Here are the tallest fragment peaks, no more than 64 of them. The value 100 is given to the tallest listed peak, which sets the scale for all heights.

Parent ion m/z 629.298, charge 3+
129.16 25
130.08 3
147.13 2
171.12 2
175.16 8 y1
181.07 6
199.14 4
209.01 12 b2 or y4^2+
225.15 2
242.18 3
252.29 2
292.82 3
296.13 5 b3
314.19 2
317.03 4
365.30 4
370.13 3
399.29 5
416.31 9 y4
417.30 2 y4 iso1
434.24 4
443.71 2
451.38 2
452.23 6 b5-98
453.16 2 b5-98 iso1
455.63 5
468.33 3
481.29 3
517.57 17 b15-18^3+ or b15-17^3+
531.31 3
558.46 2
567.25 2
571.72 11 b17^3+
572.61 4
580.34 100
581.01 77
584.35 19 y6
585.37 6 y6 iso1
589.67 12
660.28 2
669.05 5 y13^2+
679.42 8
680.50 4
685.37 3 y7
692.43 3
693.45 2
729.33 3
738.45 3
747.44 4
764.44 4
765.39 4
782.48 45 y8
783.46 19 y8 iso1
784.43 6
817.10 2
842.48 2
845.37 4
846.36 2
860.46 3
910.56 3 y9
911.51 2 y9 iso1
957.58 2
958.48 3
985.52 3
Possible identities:
1. HASSS[Phospho]PESLKPTPAPGSR - 55%
2. HASS[Phospho]SPESLKPTPAPGSR - 20%
3. HASSSPES[Phospho]LKPTPAPGSR - 20%
From protein: Serine/arginine repetitive matrix protein 2 (Srrm2, Q8BTI8); Protein positions: 431-448; Organism: Mus musculus; Measured neutral mass: 1884.872 Da

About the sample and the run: This one is from Mus musculus. The mass spectrometer used for acquisition was Orbitrap Fusion Lumos. Fragment tolerance: 0.5 m/z.